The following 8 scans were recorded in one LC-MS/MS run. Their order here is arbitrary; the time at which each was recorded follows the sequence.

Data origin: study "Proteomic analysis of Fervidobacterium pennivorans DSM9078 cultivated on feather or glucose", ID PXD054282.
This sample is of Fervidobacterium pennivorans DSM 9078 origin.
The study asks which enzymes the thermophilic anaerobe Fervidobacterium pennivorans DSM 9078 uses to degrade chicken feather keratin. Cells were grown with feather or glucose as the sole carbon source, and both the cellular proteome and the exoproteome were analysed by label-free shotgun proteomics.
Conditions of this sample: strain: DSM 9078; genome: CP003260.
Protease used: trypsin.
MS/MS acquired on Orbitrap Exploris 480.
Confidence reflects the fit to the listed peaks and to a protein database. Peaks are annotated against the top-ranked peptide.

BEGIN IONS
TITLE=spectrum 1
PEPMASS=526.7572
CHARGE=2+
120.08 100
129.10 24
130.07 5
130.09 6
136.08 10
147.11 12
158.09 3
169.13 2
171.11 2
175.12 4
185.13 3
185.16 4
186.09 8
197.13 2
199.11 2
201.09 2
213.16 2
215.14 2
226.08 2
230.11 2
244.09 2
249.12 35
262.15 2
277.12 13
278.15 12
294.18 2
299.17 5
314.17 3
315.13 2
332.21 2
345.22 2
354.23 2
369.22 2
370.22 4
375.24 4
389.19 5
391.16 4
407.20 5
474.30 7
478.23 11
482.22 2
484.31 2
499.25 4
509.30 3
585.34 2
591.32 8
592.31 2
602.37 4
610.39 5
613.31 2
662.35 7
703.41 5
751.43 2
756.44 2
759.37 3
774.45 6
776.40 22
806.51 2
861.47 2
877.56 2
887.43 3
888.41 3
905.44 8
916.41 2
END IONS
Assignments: y(1) 147.11, y(2) 278.15, y(3) 407.20, y(4) 478.23, y(5) 591.32, y(6) 662.35, y(7) 776.40, y(8) 905.44, b(2) 277.12, b(3) 391.16, y(1)-H2O 129.10, y(1)-NH3 130.09, y(3)-H2O 389.19, y(7)-NH3 759.37, y(8)-H2O 887.43, y(8)-NH3 888.41, a(2) 249.12, int(AL) 185.13, int(AE) 201.09, int(EN-H2O) 226.08, int(EN) 244.09, int(NAL) 299.17, int(LAE) 314.17, int(ENA) 315.13, Imm-F 120.08
Proposed peptide: FENALAEMK (0.99)
RT: 49.5 min

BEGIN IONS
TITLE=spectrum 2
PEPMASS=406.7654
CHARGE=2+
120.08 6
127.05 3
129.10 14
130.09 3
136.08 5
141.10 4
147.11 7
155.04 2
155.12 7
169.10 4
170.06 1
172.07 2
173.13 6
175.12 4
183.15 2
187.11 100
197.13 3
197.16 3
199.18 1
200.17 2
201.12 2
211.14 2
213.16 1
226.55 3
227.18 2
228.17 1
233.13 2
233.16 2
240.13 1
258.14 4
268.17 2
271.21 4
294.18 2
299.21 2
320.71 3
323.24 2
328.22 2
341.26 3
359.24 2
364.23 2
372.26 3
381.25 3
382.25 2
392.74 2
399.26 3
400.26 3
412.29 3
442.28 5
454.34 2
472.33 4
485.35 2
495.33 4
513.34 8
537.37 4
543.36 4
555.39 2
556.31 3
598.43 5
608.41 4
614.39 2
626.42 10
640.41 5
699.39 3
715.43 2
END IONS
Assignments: y(2) 187.11, y(3) 258.14, b(2) 228.17, b(3) 341.26, b(4) 454.34, b(5) 555.39, b(6) 626.42, y(2)-H2O 169.10, y(3)-H2O 240.13, b(2)-NH3 211.14, b(3)-H2O 323.24, b(5)-H2O 537.37, b(6)-H2O 608.41, a(2) 200.17, a(6) 598.43, int(II-CO) 199.18, int(VI) 213.16, int(II) 227.18, int(IIT) 328.22, int(IITA) 399.26
Proposed peptide: KVIITAPA (0.98)
RT: 33.7 min

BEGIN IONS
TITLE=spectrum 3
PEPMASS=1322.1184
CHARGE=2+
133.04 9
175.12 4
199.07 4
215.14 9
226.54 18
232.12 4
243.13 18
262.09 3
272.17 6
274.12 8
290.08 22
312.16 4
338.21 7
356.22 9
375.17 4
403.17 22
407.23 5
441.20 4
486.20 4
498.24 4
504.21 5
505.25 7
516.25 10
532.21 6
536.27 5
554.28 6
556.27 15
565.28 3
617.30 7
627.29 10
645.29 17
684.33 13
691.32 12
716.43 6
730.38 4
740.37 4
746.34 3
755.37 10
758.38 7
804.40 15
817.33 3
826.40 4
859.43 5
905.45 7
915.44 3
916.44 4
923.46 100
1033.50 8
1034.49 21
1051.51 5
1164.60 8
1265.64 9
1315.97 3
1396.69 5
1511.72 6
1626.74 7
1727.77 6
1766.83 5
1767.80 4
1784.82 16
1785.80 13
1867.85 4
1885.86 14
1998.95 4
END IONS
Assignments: y(5) 556.27, y(7) 684.33, y(8) 755.37, y(9) 826.40, y(10) 923.46, y(11) 1051.51, y(12) 1164.60, y(13) 1265.64, y(14) 1396.69, y(15) 1511.72, y(16) 1626.74, y(17) 1727.77, y(18) 1784.82, y(19) 1885.86, y(20) 1998.95, b(2) 243.13, b(3) 356.22, b(4) 516.25, b(5) 645.29, b(6) 758.38, b(7) 859.43, b(8) 916.44, y(10)-H2O 905.45, y(11)-H2O 1033.50, y(11)-NH3 1034.49, y(18)-NH3 1767.80, y(19)-H2O 1867.85, b(3)-H2O 338.21, b(4)-H2O 498.24, b(5)-H2O 627.29, b(6)-H2O 740.37, a(2) 215.14, a(5) 617.30, a(6) 730.38, int(C(cam)E-CO) 262.09, int(LC(cam)) 274.12, int(C(cam)E) 290.08, int(LC(cam)E) 403.17, int(C(cam)EIT) 504.21, int(PAAGAH) 505.25, Imm-C(cam) 133.04
Proposed peptide: ELLC(cam)EITGTDDMTLQPAAGAHGELT (0.99)
RT: 86.5 min

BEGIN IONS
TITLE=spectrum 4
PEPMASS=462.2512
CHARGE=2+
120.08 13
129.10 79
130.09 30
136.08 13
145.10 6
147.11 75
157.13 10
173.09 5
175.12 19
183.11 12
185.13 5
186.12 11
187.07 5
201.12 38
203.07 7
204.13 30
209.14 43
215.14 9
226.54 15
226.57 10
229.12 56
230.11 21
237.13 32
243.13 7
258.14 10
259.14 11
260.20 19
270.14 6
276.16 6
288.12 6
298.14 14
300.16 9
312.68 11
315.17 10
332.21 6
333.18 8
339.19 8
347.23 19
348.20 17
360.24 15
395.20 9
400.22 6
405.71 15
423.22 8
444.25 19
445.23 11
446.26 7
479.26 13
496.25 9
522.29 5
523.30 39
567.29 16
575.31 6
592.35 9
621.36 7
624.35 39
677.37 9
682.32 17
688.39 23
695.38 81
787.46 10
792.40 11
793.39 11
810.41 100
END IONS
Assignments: y(1) 147.11, y(3) 360.24, y(4) 523.30, y(5) 624.35, y(5) 2+ 312.68, y(6) 695.38, y(6) 2+ 348.20, y(7) 810.41, y(7) 2+ 405.71, b(2) 229.12, b(3) 300.16, y(1)-H2O 129.10, y(1)-NH3 130.09, y(6)-H2O 677.37, y(6)-H2O 2+ 339.19, y(7)-H2O 792.40, y(7)-NH3 793.39, a(2) 201.12, int(AT-CO) 145.10, int(AT) 173.09, int(DA) 187.07, int(DAT) 288.12, Imm-Y 136.08
Proposed peptide: IDATYGRK (0.99)
RT: 22.1 min

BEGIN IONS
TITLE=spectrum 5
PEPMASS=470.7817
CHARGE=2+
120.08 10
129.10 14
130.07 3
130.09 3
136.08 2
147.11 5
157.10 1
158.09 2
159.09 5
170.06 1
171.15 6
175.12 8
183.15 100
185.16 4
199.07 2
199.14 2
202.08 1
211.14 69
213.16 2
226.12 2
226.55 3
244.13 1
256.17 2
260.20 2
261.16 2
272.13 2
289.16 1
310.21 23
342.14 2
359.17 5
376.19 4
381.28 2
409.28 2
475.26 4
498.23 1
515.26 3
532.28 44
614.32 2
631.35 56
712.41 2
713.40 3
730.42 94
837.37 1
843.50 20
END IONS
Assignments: y(1) 175.12, y(2) 289.16, y(3) 376.19, y(4) 475.26, y(5) 532.28, y(6) 631.35, y(7) 730.42, y(8) 843.50, b(2) 211.14, b(3) 310.21, b(4) 409.28, y(1)-NH3 158.09, y(2)-NH3 272.13, y(3)-NH3 359.17, y(5)-NH3 515.26, y(6)-NH3 614.32, y(7)-H2O 712.41, y(7)-NH3 713.40, a(2) 183.15, a(4) 381.28, int(VG-CO) 129.10, int(VG) 157.10, int(VV-CO) 171.15, int(IV-CO) 185.16, int(VV) 199.14, int(SN) 202.08, int(IV) 213.16, int(GVS-H2O) 226.12, int(GVS) 244.13, int(VVG) 256.17
Proposed peptide: PIVVGVSNR (0.99)
RT: 61.2 min

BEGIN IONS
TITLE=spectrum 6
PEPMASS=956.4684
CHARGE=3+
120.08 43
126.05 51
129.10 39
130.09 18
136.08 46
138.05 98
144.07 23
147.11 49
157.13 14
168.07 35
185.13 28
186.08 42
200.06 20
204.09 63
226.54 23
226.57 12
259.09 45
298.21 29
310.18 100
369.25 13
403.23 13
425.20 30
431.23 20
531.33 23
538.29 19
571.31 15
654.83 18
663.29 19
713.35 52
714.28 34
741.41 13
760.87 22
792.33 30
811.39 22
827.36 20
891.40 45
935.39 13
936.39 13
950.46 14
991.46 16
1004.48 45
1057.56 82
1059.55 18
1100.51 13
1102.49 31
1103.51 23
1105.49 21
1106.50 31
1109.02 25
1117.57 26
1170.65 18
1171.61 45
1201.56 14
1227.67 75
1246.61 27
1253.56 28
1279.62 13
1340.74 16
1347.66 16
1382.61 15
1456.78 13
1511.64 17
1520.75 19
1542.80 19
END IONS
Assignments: y(1) 147.11, y(2) 310.18, y(3) 425.20, y(4) 538.29, y(9) 1057.56, y(10) 1171.61, y(11) 2+ 654.83, y(13) 1520.75, y(13) 2+ 760.87, y(14) 2+ 811.39, b(6) 663.29, b(7) 792.33, b(8) 891.40, b(9) 1004.48, b(10) 1117.57, b(11) 1246.61, b(12) 1347.66, b(20) 2+ 1109.02, b(23) 2+ 1279.62, y(1)-H2O 129.10, y(1)-NH3 130.09, b(18)-NH3 2+ 991.46, b(20)-NH3 2+ 1100.51, p-H2O 3+ 950.46, int(AL-CO) 157.13, int(AL) 185.13, int(ALL) 298.21, Imm-F 120.08, Imm-Y 136.08
Proposed peptide: TGFGYHEVIIETPDHNSTFALLDYK (0.99)
RT: 81.3 min

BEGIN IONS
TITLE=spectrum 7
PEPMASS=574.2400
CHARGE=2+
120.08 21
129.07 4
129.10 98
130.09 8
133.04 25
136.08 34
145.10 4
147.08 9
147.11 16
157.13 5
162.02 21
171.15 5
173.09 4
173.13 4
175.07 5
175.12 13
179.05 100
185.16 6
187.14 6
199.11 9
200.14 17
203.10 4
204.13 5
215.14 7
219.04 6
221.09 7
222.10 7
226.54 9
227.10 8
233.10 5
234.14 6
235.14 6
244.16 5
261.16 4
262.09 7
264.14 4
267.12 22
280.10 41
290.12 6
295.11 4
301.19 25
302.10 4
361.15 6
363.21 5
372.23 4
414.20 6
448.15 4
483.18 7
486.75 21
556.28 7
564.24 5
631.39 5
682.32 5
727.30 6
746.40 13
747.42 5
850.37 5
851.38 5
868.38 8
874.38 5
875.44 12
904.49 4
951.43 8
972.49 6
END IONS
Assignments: y(1) 179.05, y(2) 280.10, b(2) 200.14, b(3) 363.21, b(6) 682.32, b(8) 868.38, y(2)-H2O 262.09, y(4)-H2O 448.15, b(8)-H2O 850.37, int(DGE) 302.10, int(YGFD) 483.18, Imm-F 120.08, Imm-C(cam) 133.04, Imm-Y 136.08, b(8)-H2O M+1 851.38
Proposed peptide: AKYGFDGETC(cam) (0.99)
RT: 33.6 min

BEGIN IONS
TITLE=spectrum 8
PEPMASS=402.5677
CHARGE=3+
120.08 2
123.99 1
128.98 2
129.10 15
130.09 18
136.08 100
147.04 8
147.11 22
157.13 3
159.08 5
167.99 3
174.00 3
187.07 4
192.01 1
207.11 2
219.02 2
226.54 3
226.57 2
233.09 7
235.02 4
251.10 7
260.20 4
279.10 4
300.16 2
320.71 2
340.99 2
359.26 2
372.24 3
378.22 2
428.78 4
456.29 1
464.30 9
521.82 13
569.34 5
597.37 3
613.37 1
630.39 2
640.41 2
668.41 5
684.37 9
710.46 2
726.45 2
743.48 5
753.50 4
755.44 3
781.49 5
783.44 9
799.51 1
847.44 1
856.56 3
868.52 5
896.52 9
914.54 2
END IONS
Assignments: y(1) 147.11, y(2) 260.20, y(3) 359.26, y(5) 630.39, y(6) 743.48, y(6) 2+ 372.24, y(7) 856.56, y(7) 2+ 428.78, y(8) 2+ 464.30, y(9) 2+ 521.82, b(2) 279.10, b(7) 847.44, y(1)-H2O 129.10, y(1)-NH3 130.09, y(5)-NH3 613.37, y(6)-NH3 726.45, a(2) 251.10, int(DA-CO) 159.08, int(DA) 187.07, int(DAL) 300.16, Imm-Y 136.08
Proposed peptide: YDALIRDVLK (0.99)
RT: 60.6 min